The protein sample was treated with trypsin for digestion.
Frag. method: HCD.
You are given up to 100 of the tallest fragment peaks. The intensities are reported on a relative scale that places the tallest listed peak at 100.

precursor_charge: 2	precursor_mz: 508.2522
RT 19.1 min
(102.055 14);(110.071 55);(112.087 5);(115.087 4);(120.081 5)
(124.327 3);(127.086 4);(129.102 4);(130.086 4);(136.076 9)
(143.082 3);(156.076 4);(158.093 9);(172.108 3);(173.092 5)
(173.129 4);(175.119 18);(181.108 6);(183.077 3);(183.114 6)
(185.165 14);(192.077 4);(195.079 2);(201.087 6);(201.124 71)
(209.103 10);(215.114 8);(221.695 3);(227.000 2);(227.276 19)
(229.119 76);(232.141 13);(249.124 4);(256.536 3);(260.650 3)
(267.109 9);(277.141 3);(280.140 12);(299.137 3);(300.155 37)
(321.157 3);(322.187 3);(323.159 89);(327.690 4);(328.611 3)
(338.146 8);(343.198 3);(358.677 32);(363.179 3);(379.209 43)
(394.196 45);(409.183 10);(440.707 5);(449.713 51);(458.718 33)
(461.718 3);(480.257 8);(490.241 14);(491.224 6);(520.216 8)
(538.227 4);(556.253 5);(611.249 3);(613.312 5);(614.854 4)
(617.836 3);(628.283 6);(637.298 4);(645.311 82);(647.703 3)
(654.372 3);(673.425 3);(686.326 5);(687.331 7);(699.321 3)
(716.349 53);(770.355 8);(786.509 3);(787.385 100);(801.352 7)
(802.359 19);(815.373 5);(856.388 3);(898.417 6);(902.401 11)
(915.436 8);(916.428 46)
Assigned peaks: 175.119 y1, 232.141 y2, 379.209 y3, 645.311 y5, 323.159 y5^2, 716.349 y6, 358.677 y6^2, 787.385 y7, 394.196 y7^2, 916.428 y8, 458.718 y8^2, 229.119 b2, 300.155 b3, 637.298 b6, 158.093 y1-NH3, 215.114 y2-NH3, 491.224 y4-NH3, 628.283 y5-NH3, 699.321 y6-NH3, 770.355 y7-NH3, 898.417 y8-H2O, 449.713 y8-H2O^2, 490.241 b5-H2O, 201.124 a2, 115.087 int AA-CO, 143.082 int AA, 173.092 int EA-CO, 181.108 int AH-CO, 183.077 int EA-H2O, 201.087 int EA, 209.103 int AH, 267.109 int HE, 280.140 int AAH, 338.146 int AHE, 409.183 int EAAH, 102.055 imm E, 110.071 imm H, 112.087 imm R-NH3, 120.081 imm F
What it could be:
#1 VEAAHEFGR (0.99)
PTMs: none; Molecular formula: C44H66N14O14; Precursor error: +1.5 ppm; Matched intensity: 81%; Backbone bonds with an ion: 7 of 8; Neutral mass: 1014.490 Da; Residues whose order the peaks leave open: H5-E6